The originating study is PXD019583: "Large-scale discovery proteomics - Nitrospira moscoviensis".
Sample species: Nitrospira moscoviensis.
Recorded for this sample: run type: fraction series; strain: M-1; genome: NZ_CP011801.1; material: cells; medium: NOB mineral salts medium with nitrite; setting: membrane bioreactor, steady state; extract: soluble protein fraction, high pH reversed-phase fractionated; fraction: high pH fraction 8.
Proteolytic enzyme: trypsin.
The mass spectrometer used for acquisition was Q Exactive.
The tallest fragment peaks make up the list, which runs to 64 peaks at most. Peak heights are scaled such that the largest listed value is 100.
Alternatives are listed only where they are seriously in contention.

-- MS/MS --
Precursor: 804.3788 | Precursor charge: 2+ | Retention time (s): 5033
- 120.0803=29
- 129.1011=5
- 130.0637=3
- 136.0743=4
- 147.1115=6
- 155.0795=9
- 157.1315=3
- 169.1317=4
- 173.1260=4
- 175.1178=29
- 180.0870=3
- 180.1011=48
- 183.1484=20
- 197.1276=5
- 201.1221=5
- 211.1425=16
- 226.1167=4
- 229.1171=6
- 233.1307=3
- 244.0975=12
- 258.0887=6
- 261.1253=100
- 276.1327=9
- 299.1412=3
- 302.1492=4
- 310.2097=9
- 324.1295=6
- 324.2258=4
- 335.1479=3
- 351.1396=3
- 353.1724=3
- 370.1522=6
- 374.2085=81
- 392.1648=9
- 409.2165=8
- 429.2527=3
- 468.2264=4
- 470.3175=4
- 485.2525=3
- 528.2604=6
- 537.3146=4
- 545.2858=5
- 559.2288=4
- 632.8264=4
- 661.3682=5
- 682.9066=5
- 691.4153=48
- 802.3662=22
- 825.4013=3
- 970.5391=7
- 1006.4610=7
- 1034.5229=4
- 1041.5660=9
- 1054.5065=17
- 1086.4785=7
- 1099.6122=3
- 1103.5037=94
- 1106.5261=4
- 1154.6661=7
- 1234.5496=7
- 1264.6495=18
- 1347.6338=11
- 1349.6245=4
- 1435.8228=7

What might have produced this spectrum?
- IM(ox)LMPGFPC(cam)PLC(cam)R | 99%

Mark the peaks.
ion	m/z
y1	175.1178
y2	335.1479
y4	545.2858
y6	802.3662
y8	1006.4610
y9	1103.5037
y10	1234.5496
y11	1347.6338
b2	261.1253
b3	374.2085
y4-NH3	528.2604
y9-NH3	1086.4785
b2-CH4SO	197.1276
b3-CH4SO	310.2097
a2	233.1307
internal PG	155.0795
internal PL-CO	183.1484
internal PL	211.1425
internal PC(cam)	258.0887
internal PGF	302.1492
internal M(ox)LM	392.1648
internal PC(cam)PL	468.2264
internal PGFPC(cam)	559.2288
imm F	120.0803